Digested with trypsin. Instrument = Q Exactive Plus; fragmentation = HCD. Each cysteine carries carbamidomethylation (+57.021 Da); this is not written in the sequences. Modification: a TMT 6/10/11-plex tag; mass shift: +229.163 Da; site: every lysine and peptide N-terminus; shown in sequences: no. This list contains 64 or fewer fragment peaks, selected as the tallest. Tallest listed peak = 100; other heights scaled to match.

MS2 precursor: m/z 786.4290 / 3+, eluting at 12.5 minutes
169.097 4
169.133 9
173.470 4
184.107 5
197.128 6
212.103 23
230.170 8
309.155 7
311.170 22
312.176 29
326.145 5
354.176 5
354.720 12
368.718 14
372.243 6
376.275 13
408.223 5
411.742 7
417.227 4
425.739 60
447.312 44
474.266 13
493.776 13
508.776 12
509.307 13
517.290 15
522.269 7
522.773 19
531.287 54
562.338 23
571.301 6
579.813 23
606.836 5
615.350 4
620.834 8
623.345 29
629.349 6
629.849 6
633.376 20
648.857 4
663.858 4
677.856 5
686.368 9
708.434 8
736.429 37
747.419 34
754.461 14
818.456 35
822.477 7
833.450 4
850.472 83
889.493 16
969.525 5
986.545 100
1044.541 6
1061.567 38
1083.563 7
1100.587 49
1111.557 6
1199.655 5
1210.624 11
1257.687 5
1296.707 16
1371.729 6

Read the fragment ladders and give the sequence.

The 3+ precursor at m/z 786.4290 corresponds to a neutral mass of 2356.265 Da.

With water plus a proton (19.018) as the starting point, the y ladder from the C-terminus reads:
y1 376.275: +357.257 = K(+229.16)
y2 447.312: +71.037 = A
y3 562.338: +115.026 = D
y4 633.376: +71.038 = A
y5 747.419: +114.043 = N
y6 818.456: +71.037 = A
y7 889.493: +71.037 = A
y8 986.545: +97.052 = P
y9 1100.587: +114.042 = N
y10 1199.655: +99.068 = V
y11 1296.707: +97.052 = P
Going from the last y ion to the whole peptide (MH+): 1060.57 = residues left unassigned

With a proton (1.007) as the starting point, the b ladder from the N-terminus reads:
b2 372.243: +371.236 = perhaps A + A, after taking off the terminal +229.16
b3 509.307: +137.064 = H
b4 623.345: +114.038 = N
b5 736.429: +113.084 = L/I
b6 850.472: +114.043 = N
b8 1061.567: +211.095 = possibly N + P
b10 1257.687: +196.120 = possibly P + V
b11 1371.729: +114.042 = N

Combined: [371.236]HNLN[211.095]PVNPAANADAK. These steps give only the mass of each gap. Each L may be isoleucine.

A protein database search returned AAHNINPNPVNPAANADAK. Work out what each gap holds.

371.236 Da is (tmt)-AA, whose residues add up to 371.237.
211.095 Da is PN, whose residues add up to 211.096.
Peptide mass: 2356.265 Da (calculated).

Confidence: near certain
Peak annotations:
986.545: y8
850.472: b6
425.739: b6 2+
531.287: b8 2+
1100.587: y9
447.312: y2
1061.567: b8
736.429: b5
818.456: y6
747.419: y5
312.176: b4 2+
623.345: b4
212.103: int(NP)
579.813: b9 2+
562.338: y3
311.170: int(NPV)
633.376: y4
522.773: b8-NH3 2+
1296.707: y11
889.493: y7
368.718: b5 2+
376.275: y1
474.266: b7 2+
493.776: y8 2+
509.307: b3
686.368: b11 2+
169.133: int(PV-CO)
708.434: a5
620.834: b10-NH3 2+
230.170: whole tag
1083.563: y9-NH3
822.477: a6
522.269: int(PNPVN)
309.155: int(PNP)
1371.729: b11
197.128: int(PV)
1044.541: b8-NH3
571.301: b9-NH3 2+
372.243: b2
629.849: b10 2+ isotope
629.349: b10 2+
677.856: b11-NH3 2+
969.525: y8-NH3
354.176: int(NPAA)
1257.687: b10
408.223: int(PNPV)
184.107: int(NP-CO)
326.145: int(NPN)
1199.655: y10
648.857: y11 2+
833.450: b6-NH3
417.227: b6-NH3 2+
169.097: int(PA)